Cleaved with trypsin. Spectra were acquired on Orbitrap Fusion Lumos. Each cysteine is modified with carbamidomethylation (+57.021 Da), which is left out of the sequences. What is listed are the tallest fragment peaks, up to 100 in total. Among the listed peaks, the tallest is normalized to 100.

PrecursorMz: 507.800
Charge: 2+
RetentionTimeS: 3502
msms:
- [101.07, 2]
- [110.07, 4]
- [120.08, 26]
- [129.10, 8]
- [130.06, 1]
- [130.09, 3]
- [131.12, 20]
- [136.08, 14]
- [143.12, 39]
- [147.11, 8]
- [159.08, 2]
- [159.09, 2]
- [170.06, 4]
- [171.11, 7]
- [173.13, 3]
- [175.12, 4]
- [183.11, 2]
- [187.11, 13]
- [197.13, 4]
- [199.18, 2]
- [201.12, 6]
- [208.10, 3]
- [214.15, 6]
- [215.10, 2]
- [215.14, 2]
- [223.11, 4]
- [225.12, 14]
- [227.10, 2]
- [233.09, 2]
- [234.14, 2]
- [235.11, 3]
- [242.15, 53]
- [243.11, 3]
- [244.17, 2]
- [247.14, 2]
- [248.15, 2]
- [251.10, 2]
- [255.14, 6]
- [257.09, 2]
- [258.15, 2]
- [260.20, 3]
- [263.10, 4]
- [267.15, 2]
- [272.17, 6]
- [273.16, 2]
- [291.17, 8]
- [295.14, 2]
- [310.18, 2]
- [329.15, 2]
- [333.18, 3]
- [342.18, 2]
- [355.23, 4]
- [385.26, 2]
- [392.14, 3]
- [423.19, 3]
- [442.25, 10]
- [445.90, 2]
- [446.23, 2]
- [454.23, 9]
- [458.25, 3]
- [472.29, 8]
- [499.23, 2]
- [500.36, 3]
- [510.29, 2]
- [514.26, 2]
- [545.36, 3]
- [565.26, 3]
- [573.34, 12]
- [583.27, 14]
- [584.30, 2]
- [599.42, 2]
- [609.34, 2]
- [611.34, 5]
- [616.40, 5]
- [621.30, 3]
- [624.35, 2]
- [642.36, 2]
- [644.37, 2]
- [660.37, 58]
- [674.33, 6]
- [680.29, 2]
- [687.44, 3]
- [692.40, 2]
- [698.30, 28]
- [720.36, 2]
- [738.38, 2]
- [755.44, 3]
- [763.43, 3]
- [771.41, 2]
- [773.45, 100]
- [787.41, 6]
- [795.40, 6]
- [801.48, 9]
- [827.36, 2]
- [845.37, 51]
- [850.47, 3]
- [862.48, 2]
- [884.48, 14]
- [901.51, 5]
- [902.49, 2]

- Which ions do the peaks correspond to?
  * 175.12 = y1 +R
* 272.17 = y2 +P
* 385.26 = y3 +L
* 472.29 = y4 +S
* 573.34 = y5 +T
* 660.37 = y6 +S
* 773.45 = y7 +I
* 901.51 = y8 +Q
* 242.15 = b2 +LQ
* 355.23 = b3 +I
* 255.14 = y2-NH3
* 642.36 = y6-H2O
* 755.44 = y7-H2O
* 884.48 = y8-NH3
* 442.25 = y8-H2O^2+
* 225.12 = b2-NH3
* 214.15 = a2
* 173.13 = int(IS-CO)
* 183.11 = int(IS-H2O)
* 201.12 = int(IS)
* 101.07 = imm(Q)

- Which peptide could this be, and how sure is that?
  LQISTSLPR
Confidence in the match: confident
Further peaks fit a co-eluting peptide: GLFDEYGSK, charge 2, m/z 508.24; its peaks: y1 147.11, b2 171.11, y2 234.14, y3 291.17, y4 454.23, y5 583.27, y6 698.30, y7 845.37